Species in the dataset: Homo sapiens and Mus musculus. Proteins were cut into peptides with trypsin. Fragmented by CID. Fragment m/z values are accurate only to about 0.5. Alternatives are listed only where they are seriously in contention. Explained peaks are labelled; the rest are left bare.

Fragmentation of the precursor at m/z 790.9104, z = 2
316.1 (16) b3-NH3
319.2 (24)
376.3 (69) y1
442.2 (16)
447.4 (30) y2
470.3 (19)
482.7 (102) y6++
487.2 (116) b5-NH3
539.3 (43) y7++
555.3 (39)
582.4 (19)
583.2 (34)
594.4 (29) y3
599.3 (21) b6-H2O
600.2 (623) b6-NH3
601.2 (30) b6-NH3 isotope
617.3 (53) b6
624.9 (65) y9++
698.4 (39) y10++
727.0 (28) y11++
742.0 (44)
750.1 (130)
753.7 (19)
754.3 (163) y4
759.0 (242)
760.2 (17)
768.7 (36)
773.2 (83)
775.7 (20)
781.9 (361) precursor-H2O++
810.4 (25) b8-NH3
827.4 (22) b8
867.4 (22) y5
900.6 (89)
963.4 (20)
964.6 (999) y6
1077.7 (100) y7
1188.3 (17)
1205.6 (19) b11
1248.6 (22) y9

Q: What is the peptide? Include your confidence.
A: QGFGNLPIC[+57.0215]M[+15.9949]AK[+229.1629]
Estimated confidence: 0.99

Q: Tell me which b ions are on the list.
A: b6, b8 and b11.

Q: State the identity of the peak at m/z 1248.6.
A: m/z 1248.6 = y9; the last 9 residues (GNLPICMAK), charge 1+.